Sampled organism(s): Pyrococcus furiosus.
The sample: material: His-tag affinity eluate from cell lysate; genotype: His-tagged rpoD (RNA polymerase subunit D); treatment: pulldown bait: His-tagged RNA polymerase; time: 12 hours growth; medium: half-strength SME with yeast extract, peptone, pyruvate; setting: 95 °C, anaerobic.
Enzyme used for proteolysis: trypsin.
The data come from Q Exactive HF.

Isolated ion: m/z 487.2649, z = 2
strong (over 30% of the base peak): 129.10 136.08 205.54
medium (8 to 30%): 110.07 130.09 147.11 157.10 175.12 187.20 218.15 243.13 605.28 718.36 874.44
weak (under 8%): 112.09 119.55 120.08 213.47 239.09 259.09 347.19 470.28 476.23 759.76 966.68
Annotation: y1 (147.11), y2 (218.15), y3 (347.19), y4 (476.23), y5 (605.28), y6 (718.36), y8 (874.44), b2 (157.10), y1-NH3 (130.09), a2 (129.10), internal LE (243.13), internal EE (259.09)
Putative peptide: VGVLEEEAK
Reliability: 99%
Modified residues: none; Chemical formula: C42H72N10O16; Error: +2.5 ppm; Bond coverage: 8 of 8; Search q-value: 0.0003; Species: Pyrococcus furiosus; Observed mass: 972.515 Da; Order not fixed by the main ion series: none